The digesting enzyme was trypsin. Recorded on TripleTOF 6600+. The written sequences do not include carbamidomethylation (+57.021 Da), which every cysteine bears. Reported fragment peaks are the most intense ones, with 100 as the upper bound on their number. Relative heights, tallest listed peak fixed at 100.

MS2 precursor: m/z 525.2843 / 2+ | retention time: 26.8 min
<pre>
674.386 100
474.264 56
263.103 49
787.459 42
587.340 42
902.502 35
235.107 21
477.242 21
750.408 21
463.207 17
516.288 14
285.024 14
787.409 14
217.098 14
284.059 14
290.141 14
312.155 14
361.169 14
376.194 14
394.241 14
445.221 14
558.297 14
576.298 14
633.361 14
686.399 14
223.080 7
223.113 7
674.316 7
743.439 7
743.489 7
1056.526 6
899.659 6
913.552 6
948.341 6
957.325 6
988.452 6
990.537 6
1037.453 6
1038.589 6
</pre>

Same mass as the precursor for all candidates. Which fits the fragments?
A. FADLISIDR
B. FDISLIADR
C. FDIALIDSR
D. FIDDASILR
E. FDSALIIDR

B, which is FDISLIADR.

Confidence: almost certain
Labelled peaks: 290.141 y2 | 474.264 y4 | 587.340 y5 | 674.386 y6 | 787.459 y7 | 394.241 y7^2+ | 902.502 y8 | 263.103 b2 | 376.194 b3 | 576.298 b5 | 558.297 b5-18 | 235.107 a2 | 516.288 prec-18^2+